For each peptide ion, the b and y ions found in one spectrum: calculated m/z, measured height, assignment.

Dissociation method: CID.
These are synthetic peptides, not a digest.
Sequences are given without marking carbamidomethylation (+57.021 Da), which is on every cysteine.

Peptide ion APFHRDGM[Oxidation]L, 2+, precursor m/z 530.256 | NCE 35
| 169.097 | 4 | [b2];
| 227.116 | 1 | [b4++];
| 279.137 | 1 | [y2];
| 305.166 | 1 | [b5++];
| 316.166 | 7 | [b3];
| 336.159 | 3 | [y3];
| 362.680 | 1 | [b6++];
| 372.677 | 16 | [y6++];
| 391.191 | 3 | [b7++];
| 446.211 | 49 | [y7++];
| 451.186 | 9 | [y4];
| 453.224 | 10 | [b4];
| 464.708 | 66 | [b8++];
| 494.737 | 100 | [y8++];
| 607.287 | 27 | [y5];
| 609.326 | 10 | [b5];
| 724.353 | 8 | [b6];
| 744.346 | 42 | [y6];
| 781.374 | 3 | [b7];
| 891.414 | 27 | [y7];
| 928.409 | 1 | [b8];
| 988.467 | 1 | [y8]

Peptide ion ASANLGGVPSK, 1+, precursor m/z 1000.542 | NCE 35
| 331.198 | 48 | [y3];
| 344.156 | 4 | [b4];
| 430.266 | 10 | [y4];
| 457.241 | 11 | [b5];
| 487.287 | 18 | [y5];
| 514.262 | 3 | [b6];
| 544.309 | 47 | [y6];
| 571.283 | 12 | [b7];
| 657.393 | 28 | [y7];
| 670.352 | 100 | [b8];
| 767.405 | 3 | [b9];
| 771.436 | 21 | [y8];
| 842.473 | 19 | [y9];
| 854.437 | 9 | [b10];
| 929.505 | 5 | [y10]

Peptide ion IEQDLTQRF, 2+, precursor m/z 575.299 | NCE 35
| 166.086 | 1 | [y1];
| 243.134 | 37 | [b2];
| 276.150 | 1 | [y4++];
| 322.187 | 28 | [y2];
| 332.692 | 1 | [y5++];
| 371.193 | 19 | [b3];
| 390.206 | 1 | [y6++];
| 450.246 | 43 | [y3];
| 454.235 | 70 | [y7++];
| 486.219 | 19 | [b4];
| 492.759 | 94 | [b8++];
| 518.757 | 8 | [y8++];
| 551.294 | 100 | [y4];
| 599.304 | 27 | [b5];
| 664.378 | 28 | [y5];
| 700.351 | 11 | [b6];
| 779.405 | 55 | [y6];
| 828.410 | 9 | [b7];
| 907.463 | 91 | [y7];
| 984.511 | 6 | [b8];
| 1036.506 | 7 | [y8]

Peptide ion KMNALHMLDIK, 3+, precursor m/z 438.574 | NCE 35
| 147.113 | 3 | [y1];
| 187.596 | 1 | [b3++];
| 188.116 | 1 | [y3++];
| 260.143 | 53 | [b2];
| 260.197 | 53 | [y2];
| 279.657 | 1 | [b5++];
| 310.178 | 1 | [y5++];
| 348.187 | 4 | [b6++];
| 374.186 | 1 | [b3];
| 375.224 | 1 | [y3];
| 378.707 | 2 | [y6++];
| 413.707 | 3 | [b7++];
| 445.223 | 1 | [b4];
| 470.249 | 2 | [b8++];
| 470.768 | 2 | [y8++];
| 488.308 | 1 | [y4];
| 527.762 | 100 | [b9++];
| 527.789 | 100 | [y9++];
| 558.307 | 3 | [b5];
| 584.304 | 1 | [b10++];
| 593.310 | 11 | [y10++];
| 619.348 | 3 | [y5];
| 695.366 | 2 | [b6];
| 756.407 | 1 | [y6];
| 826.406 | 1 | [b7];
| 869.491 | 1 | [y7];
| 940.528 | 1 | [y8];
| 1054.517 | 1 | [b9];
| 1054.571 | 1 | [y9]

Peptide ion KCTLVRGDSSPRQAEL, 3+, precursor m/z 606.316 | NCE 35
| 252.136 | 1 | [b4++];
| 261.145 | 1 | [y2];
| 289.133 | 1 | [b2];
| 332.182 | 1 | [y3];
| 357.201 | 1 | [y6++];
| 390.181 | 1 | [b3];
| 408.231 | 1 | [b7++];
| 444.233 | 1 | [y8++];
| 460.240 | 1 | [y4];
| 465.745 | 6 | [b8++];
| 501.746 | 1 | [y9++];
| 503.265 | 1 | [b4];
| 509.261 | 1 | [b9++];
| 530.257 | 6 | [y10++];
| 552.777 | 2 | [b10++];
| 608.307 | 1 | [y11++];
| 616.341 | 1 | [y5];
| 657.842 | 3 | [y12++];
| 679.354 | 1 | [b12++];
| 713.394 | 3 | [y6];
| 714.384 | 6 | [y13++];
| 743.383 | 1 | [b13++];
| 758.434 | 1 | [b6];
| 764.908 | 30 | [y14++];
| 778.902 | 1 | [b14++];
| 800.426 | 1 | [y7];
| 815.456 | 1 | [b7];
| 843.423 | 11 | [b15++];
| 844.923 | 100 | [y15++];
| 887.458 | 7 | [y8];
| 930.483 | 1 | [b8];
| 1002.485 | 1 | [y9];
| 1017.515 | 1 | [b9];
| 1059.506 | 1 | [y10];
| 1104.547 | 1 | [b10];
| 1215.608 | 1 | [y11]